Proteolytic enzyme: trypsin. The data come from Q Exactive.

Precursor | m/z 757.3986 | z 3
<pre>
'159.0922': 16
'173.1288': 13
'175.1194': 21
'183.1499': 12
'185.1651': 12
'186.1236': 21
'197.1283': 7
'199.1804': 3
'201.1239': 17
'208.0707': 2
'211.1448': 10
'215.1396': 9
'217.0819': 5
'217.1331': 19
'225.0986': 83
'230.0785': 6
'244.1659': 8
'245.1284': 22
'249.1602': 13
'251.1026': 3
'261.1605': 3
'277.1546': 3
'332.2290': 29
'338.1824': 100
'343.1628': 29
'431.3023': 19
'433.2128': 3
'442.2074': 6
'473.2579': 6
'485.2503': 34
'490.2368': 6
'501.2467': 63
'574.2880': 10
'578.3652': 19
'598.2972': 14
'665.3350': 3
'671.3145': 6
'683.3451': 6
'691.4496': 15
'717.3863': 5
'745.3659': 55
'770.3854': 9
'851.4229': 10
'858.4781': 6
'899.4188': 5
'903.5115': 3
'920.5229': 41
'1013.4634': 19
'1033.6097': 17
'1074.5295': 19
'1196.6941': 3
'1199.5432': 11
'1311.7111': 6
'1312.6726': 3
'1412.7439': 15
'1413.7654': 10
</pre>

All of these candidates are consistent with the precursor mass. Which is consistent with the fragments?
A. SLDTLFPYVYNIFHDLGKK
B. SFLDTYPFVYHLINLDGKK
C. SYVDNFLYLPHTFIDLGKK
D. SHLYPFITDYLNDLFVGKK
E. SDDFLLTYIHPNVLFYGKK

SHLYPFITDYLNDLFVGKK, labeled D.

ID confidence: 99%
Peak assignments: 332.2290 y3; 431.3023 y4; 578.3652 y5; 691.4496 y6; 920.5229 y8; 1033.6097 y9; 1311.7111 y11; 1412.7439 y12; 225.0986 b2; 338.1824 b3; 501.2467 b4; 598.2972 b5; 745.3659 b6; 1074.5295 b9; 186.1236 int. GK; 197.1283 int. IT-H2O; 215.1396 int. IT; 217.0819 int. TD; 217.1331 int. PF-CO; 230.0785 int. ND; 245.1284 int. PF; 249.1602 int. LY-CO; 261.1605 int. FI; 277.1546 int. LY; 343.1628 int. LND; 574.2880 int. PFITD
Probably co-isolated: LSIWNEVADFYR, charge 2, m/z 756.88; its peaks: 175.1194 y1; 201.1239 b2; 485.2503 y3; 671.3145 y5; 770.3854 y6; 1013.4634 y8; 1199.5432 y9